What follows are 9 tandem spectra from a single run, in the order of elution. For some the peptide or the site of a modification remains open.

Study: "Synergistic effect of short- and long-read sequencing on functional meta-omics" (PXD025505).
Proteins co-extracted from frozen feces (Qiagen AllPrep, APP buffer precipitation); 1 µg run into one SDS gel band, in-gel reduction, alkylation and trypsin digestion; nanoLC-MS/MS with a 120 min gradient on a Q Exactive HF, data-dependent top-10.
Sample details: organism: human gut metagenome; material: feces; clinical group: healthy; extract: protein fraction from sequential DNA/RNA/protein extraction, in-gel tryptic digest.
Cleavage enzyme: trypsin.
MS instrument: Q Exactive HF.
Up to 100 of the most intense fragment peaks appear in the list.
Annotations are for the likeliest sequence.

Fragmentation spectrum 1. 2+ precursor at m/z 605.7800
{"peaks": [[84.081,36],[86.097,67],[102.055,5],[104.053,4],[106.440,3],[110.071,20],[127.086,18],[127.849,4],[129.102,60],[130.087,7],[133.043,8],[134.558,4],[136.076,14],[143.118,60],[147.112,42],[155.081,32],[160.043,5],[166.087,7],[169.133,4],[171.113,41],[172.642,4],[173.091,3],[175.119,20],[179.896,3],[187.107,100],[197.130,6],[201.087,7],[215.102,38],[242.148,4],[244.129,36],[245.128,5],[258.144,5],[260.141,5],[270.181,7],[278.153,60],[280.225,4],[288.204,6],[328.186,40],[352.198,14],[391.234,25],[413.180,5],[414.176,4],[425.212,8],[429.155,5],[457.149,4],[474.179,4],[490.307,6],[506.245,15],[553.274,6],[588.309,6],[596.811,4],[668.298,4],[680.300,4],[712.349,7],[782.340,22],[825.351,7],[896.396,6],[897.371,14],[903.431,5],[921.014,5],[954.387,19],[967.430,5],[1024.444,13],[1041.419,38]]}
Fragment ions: immonium L/I at 86.10; immonium Y at 136.08; a2 at 143.12; b2 at 171.11; y1 at 175.12; b3 at 258.14; y3 at 425.21; y4 at 553.27; y5 at 668.30; y6 at 782.34; y7 at 896.40
Possible peptides:
* GLSGNNDQSYR	high
Mods: none; Theoretical neutral mass: 1209.5374 Da

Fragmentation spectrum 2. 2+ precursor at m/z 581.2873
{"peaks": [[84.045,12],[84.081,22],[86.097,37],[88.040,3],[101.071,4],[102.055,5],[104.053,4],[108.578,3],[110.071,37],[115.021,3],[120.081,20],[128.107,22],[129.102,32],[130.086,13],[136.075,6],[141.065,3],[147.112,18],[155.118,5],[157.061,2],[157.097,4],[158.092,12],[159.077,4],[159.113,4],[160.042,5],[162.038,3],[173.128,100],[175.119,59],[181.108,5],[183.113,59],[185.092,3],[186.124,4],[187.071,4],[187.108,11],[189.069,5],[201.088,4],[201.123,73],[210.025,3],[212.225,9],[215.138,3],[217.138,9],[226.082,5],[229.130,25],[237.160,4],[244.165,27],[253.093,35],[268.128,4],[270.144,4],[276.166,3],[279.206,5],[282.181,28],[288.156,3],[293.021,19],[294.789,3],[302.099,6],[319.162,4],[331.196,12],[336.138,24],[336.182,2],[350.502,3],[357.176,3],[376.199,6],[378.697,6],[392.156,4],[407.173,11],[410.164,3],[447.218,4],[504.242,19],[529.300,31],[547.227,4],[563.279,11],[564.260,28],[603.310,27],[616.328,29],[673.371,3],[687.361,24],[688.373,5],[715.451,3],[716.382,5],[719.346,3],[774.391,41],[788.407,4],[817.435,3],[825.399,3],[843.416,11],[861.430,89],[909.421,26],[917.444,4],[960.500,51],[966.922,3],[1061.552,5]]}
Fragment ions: immonium E-18 at 84.05; immonium K-17 at 84.08; immonium L/I at 86.10; immonium D at 88.04; a1 at 102.06; y1-18 at 129.10; y1-17 at 130.09; y1 at 147.11; b2-18 at 226.08; y3 at 319.16; y5 at 447.22; y6 at 504.24; y7 at 603.31; y8 at 716.38; y9 at 817.44; b9-18 at 825.40; b9 at 843.42
Possible peptides:
* ENTTIVGGAGDK	low

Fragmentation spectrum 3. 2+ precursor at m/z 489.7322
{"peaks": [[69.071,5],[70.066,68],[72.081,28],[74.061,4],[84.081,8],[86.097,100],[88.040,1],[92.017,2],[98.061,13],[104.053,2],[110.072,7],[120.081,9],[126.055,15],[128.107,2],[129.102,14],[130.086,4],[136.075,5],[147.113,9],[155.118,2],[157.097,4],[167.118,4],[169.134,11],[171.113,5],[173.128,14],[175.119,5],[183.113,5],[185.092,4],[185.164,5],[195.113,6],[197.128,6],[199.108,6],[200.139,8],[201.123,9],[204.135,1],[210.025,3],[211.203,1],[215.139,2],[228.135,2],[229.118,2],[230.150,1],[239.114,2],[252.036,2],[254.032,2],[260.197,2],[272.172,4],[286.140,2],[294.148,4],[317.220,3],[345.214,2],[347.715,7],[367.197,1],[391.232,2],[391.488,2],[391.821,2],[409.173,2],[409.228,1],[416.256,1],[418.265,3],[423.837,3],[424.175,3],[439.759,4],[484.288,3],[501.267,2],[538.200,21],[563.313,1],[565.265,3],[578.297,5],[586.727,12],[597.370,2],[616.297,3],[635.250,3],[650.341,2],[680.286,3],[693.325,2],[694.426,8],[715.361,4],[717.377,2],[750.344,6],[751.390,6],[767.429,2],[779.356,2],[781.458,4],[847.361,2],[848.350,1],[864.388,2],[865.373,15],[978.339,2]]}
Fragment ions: immonium K-17 at 84.08; immonium L/I at 86.10; immonium D at 88.04; y1-18 at 129.10; y1-17 at 130.09; y1 at 147.11; a2 at 201.12; y2 at 204.14; b2 at 229.12; b3 at 286.14; y6 at 693.33; y7 at 750.34; y8-18 at 847.36; y8-17 at 848.35; y8 at 865.37
Possible peptides:
* LDGESLC[+57.0215]GK	moderate

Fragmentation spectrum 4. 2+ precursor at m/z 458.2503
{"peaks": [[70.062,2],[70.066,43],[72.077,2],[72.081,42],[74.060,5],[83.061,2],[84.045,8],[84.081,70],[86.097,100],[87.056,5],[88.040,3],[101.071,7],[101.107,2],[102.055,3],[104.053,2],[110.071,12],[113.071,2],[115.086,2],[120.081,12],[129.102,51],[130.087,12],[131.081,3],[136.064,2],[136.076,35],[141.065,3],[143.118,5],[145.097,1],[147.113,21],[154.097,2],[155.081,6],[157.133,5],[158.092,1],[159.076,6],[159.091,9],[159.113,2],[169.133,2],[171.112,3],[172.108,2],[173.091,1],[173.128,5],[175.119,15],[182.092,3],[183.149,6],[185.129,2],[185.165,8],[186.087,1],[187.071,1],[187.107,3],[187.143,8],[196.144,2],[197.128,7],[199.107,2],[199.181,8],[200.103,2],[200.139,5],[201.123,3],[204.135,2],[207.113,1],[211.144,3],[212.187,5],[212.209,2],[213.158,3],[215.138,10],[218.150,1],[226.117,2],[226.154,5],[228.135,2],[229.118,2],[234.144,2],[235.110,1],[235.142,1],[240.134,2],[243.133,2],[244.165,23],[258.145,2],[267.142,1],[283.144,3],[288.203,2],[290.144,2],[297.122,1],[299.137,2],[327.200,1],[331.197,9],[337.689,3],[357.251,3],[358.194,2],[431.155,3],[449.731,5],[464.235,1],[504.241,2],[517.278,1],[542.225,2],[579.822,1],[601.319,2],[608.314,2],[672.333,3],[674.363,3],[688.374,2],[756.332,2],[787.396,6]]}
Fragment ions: immonium P at 70.07; immonium E-18 at 84.05; immonium K-17 at 84.08; immonium L/I at 86.10; immonium D at 88.04; a1 at 101.11; immonium E at 102.06; y1-18 at 129.10; y1-17 at 130.09; y1 at 147.11; immonium W at 159.09; y2-18 at 226.15; y2 at 244.17; y3 at 357.25; internal WED at 431.16; b4-17 at 542.23; y5 at 601.32; b5 at 672.33; y6 at 787.40
Possible peptides:
* KWEDLPK	low

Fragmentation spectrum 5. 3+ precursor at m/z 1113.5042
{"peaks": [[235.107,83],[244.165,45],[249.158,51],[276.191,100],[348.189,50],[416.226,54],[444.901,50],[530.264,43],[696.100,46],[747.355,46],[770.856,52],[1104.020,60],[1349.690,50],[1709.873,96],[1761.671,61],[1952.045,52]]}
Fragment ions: no ion series assigned
Possible peptides: no confident match

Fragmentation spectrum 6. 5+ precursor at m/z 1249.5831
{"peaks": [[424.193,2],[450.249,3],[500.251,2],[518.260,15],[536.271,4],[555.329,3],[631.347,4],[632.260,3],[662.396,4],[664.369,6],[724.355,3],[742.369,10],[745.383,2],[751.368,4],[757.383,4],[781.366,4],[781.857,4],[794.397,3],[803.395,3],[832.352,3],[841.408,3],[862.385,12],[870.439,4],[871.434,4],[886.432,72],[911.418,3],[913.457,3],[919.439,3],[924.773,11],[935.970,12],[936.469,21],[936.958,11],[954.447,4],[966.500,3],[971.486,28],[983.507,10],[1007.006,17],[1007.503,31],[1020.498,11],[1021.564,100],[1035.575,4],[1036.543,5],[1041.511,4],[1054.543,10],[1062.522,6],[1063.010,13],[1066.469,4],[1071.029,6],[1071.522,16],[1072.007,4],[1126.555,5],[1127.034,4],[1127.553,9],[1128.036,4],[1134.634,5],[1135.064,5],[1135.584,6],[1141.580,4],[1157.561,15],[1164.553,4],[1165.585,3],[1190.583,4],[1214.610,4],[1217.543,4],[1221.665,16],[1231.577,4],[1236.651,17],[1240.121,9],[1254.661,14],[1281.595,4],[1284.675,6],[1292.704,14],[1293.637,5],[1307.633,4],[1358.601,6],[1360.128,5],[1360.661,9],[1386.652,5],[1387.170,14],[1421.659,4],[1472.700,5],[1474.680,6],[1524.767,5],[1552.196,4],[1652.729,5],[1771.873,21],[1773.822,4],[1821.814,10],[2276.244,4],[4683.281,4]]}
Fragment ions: no ion series assigned
Possible peptides: no peptide assigned

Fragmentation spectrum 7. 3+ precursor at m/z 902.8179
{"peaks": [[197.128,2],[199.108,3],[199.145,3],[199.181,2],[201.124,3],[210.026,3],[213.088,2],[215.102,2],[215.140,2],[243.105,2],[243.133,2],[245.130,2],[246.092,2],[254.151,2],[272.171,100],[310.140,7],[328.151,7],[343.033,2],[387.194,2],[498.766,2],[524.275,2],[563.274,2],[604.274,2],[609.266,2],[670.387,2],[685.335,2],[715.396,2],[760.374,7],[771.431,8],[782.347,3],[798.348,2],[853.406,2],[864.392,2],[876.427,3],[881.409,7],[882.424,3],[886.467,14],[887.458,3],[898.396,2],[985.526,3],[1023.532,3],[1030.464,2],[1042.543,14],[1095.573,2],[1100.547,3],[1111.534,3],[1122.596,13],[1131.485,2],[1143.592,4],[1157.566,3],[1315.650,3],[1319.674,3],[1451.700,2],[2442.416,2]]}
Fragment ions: no ion series assigned
Possible peptides: unassigned

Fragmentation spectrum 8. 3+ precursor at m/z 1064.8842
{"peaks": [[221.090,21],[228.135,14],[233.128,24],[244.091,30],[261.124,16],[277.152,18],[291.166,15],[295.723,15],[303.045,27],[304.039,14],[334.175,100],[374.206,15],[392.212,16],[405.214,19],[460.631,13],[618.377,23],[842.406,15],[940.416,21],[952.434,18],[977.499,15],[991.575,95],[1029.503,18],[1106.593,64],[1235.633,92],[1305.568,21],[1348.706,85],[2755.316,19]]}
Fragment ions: no ion series assigned
Possible peptides: unknown

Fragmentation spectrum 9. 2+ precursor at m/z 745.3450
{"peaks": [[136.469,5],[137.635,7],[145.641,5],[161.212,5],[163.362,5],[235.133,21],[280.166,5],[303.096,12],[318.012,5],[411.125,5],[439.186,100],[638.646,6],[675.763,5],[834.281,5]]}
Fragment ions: no ion series assigned
Possible peptides: no peptide assigned